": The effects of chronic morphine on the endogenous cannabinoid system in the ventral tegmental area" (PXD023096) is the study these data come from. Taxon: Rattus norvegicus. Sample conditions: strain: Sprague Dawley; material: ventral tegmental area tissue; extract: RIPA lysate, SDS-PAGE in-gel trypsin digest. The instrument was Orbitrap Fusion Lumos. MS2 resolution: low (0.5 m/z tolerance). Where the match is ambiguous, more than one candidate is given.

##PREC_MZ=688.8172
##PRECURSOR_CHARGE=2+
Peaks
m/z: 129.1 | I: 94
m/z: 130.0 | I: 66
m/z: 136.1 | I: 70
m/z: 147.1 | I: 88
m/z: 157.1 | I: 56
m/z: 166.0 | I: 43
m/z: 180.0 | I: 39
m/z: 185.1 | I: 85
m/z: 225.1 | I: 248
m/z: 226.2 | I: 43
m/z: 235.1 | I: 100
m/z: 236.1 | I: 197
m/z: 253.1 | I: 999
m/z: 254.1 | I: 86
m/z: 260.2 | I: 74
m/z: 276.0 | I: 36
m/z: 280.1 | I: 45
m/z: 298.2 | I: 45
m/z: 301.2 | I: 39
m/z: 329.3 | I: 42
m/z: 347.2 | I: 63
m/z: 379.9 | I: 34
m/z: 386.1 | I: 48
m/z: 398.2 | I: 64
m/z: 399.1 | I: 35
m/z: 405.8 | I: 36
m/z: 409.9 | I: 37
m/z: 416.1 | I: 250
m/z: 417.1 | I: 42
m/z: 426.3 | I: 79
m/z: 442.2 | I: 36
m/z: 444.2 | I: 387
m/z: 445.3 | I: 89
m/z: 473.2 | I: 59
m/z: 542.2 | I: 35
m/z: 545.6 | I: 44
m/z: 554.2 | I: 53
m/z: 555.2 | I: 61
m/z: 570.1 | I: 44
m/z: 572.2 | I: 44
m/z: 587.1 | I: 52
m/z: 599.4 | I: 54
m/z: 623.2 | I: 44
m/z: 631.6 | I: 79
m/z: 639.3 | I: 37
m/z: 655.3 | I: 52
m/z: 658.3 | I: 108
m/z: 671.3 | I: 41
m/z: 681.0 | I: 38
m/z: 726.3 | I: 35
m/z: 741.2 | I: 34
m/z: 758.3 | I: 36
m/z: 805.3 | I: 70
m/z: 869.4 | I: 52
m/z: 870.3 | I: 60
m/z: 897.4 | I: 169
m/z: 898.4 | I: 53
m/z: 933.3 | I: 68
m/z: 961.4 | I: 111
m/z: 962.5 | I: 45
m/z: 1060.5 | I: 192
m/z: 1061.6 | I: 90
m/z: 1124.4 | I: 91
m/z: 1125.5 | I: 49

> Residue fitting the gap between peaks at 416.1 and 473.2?
With a residue mass of 57.0, glycine (G) matches the gap of 57.1.

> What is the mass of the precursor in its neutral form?
Mass (neutral) 1375.620 Da, computed as (m/z − 1.00728) × 2.

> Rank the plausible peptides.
{"DHYGNAM(ox)QPSIK": 0.99}

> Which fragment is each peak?
129.1 [y1-H2O], 136.1 [imm Y], 147.1 [y1], 225.1 [a2], 235.1 [b2-H2O], 236.1 [b2-NH3], 253.1 [b2], 260.2 [y2], 329.3 [y3-H2O], 347.2 [y3], 398.2 [b3-H2O], 416.1 [b3], 417.1 [b3 iso1], 426.3 [y4-H2O], 444.2 [y4], 445.3 [y4 iso1], 473.2 [b4], 555.2 [y5-NH3], 570.1 [b5-NH3], 572.2 [y5], 587.1 [b5], 658.3 [b6], 805.3 [b7], 933.3 [b8], 961.4 [y9], 962.5 [y9 iso1], 1124.4 [y10], 1125.5 [y10 iso1]

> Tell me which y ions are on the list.
y1, y2, y3, y4, y5, y9 and y10.